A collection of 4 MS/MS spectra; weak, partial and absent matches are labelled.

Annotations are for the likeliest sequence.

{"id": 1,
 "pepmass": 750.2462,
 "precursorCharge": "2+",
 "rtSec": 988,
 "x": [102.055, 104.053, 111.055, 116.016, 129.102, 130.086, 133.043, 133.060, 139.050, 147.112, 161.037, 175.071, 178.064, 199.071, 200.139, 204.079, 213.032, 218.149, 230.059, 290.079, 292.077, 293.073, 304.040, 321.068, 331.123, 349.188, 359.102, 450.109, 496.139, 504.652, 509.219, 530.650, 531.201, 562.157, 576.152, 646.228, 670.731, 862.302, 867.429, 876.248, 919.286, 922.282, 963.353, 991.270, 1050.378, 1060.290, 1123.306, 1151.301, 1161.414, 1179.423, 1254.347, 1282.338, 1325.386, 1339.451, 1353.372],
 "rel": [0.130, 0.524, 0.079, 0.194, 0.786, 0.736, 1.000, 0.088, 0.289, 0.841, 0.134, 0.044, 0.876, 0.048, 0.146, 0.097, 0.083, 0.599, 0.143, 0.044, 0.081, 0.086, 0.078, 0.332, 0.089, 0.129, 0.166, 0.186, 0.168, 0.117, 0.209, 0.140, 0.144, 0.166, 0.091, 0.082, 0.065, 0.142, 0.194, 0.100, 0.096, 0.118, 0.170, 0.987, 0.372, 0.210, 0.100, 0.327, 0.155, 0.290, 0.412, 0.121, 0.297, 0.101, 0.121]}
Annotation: {"y1": 147.112, "y2": 218.149, "y3": 349.188, "y4": 509.219, "y5": 646.228, "y7": 862.302, "y8": 963.353, "y9": 1050.378, "y10": 1179.423, "y11": 1339.451, "b2": 321.068, "b3": 450.109, "b8": 991.270, "b9": 1151.301, "b10": 1282.338, "b11": 1353.372, "y1-H2O": 129.102, "y1-NH3": 130.086, "y2-H2O": 200.139, "y10-H2O": 1161.414, "a1": 133.043, "a2": 293.073, "a9": 1123.306, "a10": 1254.347, "a11": 1325.386, "internal C(cam)E": 290.079, "internal C(cam)M": 292.077, "imm E": 102.055, "imm M": 104.053}
Top hit: C(cam)C(cam)ESTSEDC(cam)MAK, carrying a sodium ion in place of a proton (+21.982 Da) at an undetermined site 0.90
Observed mass: 1498.478 Da

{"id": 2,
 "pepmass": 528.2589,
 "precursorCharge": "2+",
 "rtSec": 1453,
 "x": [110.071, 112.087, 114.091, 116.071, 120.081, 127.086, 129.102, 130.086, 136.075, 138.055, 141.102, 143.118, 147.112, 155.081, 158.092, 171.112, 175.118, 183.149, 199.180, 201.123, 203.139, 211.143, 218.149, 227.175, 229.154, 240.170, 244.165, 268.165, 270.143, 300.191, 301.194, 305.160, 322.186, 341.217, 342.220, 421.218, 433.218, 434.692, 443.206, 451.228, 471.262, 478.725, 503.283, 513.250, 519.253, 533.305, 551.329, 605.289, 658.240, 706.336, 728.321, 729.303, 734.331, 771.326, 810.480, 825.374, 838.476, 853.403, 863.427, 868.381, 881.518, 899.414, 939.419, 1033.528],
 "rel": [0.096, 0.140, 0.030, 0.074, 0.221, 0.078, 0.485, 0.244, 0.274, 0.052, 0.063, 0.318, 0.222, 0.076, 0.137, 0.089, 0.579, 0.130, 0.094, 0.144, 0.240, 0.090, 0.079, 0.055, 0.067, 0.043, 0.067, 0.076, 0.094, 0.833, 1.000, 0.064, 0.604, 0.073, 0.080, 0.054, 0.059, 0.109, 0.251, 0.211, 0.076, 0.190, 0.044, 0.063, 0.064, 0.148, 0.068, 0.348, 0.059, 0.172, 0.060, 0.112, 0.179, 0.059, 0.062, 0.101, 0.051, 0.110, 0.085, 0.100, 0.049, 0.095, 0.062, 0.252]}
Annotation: {"y1": 175.118, "y2": 322.186, "y3": 451.228, "y7(2+)": 443.206, "y8(2+)": 478.725, "b2": 171.112, "b3": 268.165, "b6": 605.289, "b7": 734.331, "y1-NH3": 158.092, "y2-NH3": 305.160, "y3-H2O": 433.218, "y5-NH3": 658.240, "y6-NH3": 771.326, "y7-NH3": 868.381, "y7-NH3(2+)": 434.692, "y8-NH3": 939.419, "a2": 143.118, "a3": 240.170, "a7": 706.336, "parent-H2O(2+)": 519.253, "imm R-NH3": 112.087, "imm F": 120.081}
Top hit: VAPLSDEFR and a sodium ion in place of a proton (+21.982 Da), position not fixed by the fragments 0.90
Observed mass: 1054.503 Da

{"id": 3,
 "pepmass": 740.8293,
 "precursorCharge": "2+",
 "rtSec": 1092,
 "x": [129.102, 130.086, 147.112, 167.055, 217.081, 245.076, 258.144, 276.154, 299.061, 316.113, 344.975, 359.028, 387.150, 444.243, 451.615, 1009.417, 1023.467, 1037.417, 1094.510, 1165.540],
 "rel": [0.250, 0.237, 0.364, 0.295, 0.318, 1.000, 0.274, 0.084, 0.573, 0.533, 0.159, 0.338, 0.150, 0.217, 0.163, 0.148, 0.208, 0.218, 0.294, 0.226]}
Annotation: {"y1": 147.112, "y2": 276.154, "y4": 444.243, "y11": 1023.467, "y12": 1094.510, "y13": 1165.540, "b2": 245.076, "b3": 316.113, "b4": 387.150, "b12": 1037.417, "y1-H2O": 129.102, "y1-NH3": 130.086, "y2-H2O": 258.144, "a2": 217.081, "a12": 1009.417}
Top hit: DEAAAGAEAAASPAEK plus a sodium ion in place of a proton (+21.982 Da), site not determined 0.40
Observed mass: 1479.644 Da

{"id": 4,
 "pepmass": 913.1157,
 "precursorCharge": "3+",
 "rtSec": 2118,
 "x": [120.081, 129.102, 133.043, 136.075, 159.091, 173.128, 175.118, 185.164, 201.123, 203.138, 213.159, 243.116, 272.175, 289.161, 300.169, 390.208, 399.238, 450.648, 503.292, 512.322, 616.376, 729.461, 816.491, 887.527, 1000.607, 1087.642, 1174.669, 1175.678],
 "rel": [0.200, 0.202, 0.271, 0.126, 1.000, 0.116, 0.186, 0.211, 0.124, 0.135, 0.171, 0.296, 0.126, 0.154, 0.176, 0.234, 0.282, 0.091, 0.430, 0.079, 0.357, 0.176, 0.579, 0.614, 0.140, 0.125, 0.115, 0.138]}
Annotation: {"y1": 175.118, "y2": 289.161, "y3": 390.208, "y4": 503.292, "y5": 616.376, "y6": 729.461, "y7": 816.491, "y8": 887.527, "y9": 1000.607, "y10": 1087.642, "y11": 1174.669, "b2": 213.159, "b3": 399.238, "b4": 512.322, "a2": 185.164, "internal SL-CO": 173.128, "internal SL": 201.123, "internal LW-CO": 272.175, "internal LW": 300.169, "imm C(cam)": 133.043, "imm W": 159.091, "y11+i": 1175.678}
Top hit: VLWLGDC(cam)DVSNSGC(cam)SSLASLLLTNR 0.75
Observed mass: 2736.325 Da

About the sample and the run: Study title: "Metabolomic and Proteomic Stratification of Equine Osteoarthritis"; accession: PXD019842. The sample analysed here came from Equus caballus. Enzymatic digestion was performed using trypsin. The spectra were recorded on Q Exactive.